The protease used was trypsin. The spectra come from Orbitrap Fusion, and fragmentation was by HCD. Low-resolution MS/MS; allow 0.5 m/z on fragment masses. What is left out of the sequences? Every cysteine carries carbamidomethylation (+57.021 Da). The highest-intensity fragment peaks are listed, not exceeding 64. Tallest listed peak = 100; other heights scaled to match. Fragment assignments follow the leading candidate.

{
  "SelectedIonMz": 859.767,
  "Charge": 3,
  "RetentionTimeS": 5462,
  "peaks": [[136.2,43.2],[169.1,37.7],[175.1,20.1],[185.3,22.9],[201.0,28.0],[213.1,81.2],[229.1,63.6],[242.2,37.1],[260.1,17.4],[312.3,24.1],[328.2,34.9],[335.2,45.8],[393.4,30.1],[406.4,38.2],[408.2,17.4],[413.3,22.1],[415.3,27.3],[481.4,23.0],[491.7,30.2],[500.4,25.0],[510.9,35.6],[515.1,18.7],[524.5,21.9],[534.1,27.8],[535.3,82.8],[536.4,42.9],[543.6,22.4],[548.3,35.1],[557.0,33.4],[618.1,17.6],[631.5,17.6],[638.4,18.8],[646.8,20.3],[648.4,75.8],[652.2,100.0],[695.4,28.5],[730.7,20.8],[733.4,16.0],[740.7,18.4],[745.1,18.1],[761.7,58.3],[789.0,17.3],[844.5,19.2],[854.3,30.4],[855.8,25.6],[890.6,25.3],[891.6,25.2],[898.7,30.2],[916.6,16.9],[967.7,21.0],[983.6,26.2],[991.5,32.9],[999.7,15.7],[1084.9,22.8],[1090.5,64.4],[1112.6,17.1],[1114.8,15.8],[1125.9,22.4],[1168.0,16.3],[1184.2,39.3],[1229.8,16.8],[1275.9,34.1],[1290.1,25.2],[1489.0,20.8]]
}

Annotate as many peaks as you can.
175.1 y1; 335.2 y2; 406.4 y3; 535.3 y4; 648.4 y5; 761.7 y6; 890.6 y7; 991.5 y8; 1090.5 y9; 652.2 y11++; 733.4 y12++; 1125.9 y19++; 229.1 b2; 328.2 b3; 898.7 b8; 999.7 b9; 500.4 b9++; 1112.6 b10; 557.0 b10++; 1275.9 b11; 638.4 b11++; 844.5 b15++; 413.3 a4; 136.2 Imm-Y

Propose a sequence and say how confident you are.
VEVIGDRETLYPDVTELLEACR (99%)

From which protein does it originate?
Multifunctional fusion protein (thiG, A0A2N9AY95), residues 115 to 136.